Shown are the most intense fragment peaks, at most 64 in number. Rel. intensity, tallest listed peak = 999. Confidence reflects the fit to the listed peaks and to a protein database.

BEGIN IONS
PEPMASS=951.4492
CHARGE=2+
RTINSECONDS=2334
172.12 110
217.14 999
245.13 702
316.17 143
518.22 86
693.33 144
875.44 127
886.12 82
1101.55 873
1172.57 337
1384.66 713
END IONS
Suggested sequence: MIASDPDAPEATDEQLAK
Posterior probability: 90%
PTMs: none
Chemical formula: C79H128N20O32S
Share of listed intensity explained: 92%
Cleavages seen: 6 of 17
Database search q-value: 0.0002
From protein: BrnA antitoxin family protein (BruAb1_0980, Q57DF1)
Stretches of unproven order: M1-I2, S4-D5, P6-D7, P9-E10, A11-K18
Peak assignments: a_2 at 217.14 | b_2 at 245.13 | b_3 at 316.17 | b_5 at 518.22 | y_8 at 875.44 | y_10 at 1101.55 | y_11 at 1172.57 | y_13 at 1384.66

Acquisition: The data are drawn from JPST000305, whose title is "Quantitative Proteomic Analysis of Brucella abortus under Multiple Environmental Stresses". The sample comes from Brucella abortus. Conditions of this sample: strain: 104-M; material: cells. The peptides come from proteins digested with trypsin. MS instrument: Q Exactive.